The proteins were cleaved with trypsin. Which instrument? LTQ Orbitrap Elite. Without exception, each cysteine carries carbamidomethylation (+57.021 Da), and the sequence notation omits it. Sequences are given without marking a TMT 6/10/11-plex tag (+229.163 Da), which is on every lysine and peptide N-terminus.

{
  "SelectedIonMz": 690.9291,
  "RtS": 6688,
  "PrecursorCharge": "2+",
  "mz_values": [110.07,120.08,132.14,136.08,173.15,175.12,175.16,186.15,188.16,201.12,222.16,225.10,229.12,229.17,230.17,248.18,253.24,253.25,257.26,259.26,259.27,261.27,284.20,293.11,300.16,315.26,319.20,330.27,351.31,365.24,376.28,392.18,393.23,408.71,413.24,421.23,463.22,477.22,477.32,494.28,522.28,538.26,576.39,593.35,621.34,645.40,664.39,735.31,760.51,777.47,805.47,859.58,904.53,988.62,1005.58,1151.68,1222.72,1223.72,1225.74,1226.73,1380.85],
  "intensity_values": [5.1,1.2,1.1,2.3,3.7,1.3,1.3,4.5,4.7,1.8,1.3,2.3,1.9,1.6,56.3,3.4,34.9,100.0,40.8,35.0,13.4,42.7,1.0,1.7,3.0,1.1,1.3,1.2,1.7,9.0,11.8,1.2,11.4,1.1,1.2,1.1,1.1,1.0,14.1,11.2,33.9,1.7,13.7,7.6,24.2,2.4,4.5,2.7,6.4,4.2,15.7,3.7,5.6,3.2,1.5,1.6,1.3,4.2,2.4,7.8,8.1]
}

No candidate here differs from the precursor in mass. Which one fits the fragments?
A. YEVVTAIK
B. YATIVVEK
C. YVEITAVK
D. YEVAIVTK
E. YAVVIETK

Answer: D
Per candidate, the matched b and y ions number 8 for A, 5 for B, 6 for C, 12 for D and 6 for E.

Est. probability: 0.99
Peaks accounted for: 230.17 whole tag; 522.28 b2; 621.34 b3; 805.47 b5; 477.32 y2; 576.39 y3; 376.28 y1; 393.23 b1; 494.28 a2; 365.24 a1; 1380.85 precursor; 593.35 a3; 760.51 y5; 904.53 b6; 777.47 a5; 859.58 y6; 988.62 y7; 300.16 int EVA; 136.08 imm(Y); 1005.58 b7; 413.24 int EVAI; 284.20 int VAI